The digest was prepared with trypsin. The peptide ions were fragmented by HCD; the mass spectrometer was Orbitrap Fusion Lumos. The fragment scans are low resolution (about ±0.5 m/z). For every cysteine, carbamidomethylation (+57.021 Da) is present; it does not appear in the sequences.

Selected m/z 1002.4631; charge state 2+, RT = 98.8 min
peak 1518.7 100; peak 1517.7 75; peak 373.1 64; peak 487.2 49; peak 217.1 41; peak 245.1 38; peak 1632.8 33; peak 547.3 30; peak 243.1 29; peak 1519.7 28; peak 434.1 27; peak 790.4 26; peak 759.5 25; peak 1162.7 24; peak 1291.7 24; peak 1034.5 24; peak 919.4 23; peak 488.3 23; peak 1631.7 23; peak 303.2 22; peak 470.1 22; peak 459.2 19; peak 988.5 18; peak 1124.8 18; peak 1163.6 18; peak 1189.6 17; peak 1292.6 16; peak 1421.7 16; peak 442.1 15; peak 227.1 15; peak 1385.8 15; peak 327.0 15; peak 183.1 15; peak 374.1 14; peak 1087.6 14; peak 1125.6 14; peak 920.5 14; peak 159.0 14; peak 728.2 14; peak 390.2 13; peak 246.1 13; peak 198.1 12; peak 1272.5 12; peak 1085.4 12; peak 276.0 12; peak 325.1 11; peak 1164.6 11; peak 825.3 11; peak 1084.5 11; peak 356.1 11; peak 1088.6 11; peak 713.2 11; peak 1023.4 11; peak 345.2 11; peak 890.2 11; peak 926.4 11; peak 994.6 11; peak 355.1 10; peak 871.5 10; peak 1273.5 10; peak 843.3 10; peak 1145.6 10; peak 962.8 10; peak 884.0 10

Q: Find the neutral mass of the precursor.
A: 2002.912 Da; that is (m/z − 1.00728) times 2.

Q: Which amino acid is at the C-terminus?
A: That is lysine (K).

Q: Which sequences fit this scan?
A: PFQNPEEQDEGWLMGVK, probability 99%

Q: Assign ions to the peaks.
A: {"y(2)": 246.1, "y(3)": 303.2, "y(4)": 434.1, "y(5)": 547.3, "y(7)": 790.4, "y(8)": 919.4, "y(9)": 1034.5, "y(13)": 1517.7, "y(13)(2+)": 759.5, "y(14)": 1631.7, "b(2)": 245.1, "b(3)": 373.1, "b(4)": 487.2, "b(6)": 713.2, "b(9)": 1085.4, "b(2)-H2O": 227.1, "b(3)-H2O": 355.1, "b(3)-NH3": 356.1, "b(4)-NH3": 470.1, "b(7)-NH3": 825.3, "a(2)": 217.1, "a(3)": 345.2, "a(4)": 459.2, "immonium W": 159.0, "b(3) 13C": 374.1, "y(8) 13C": 920.5}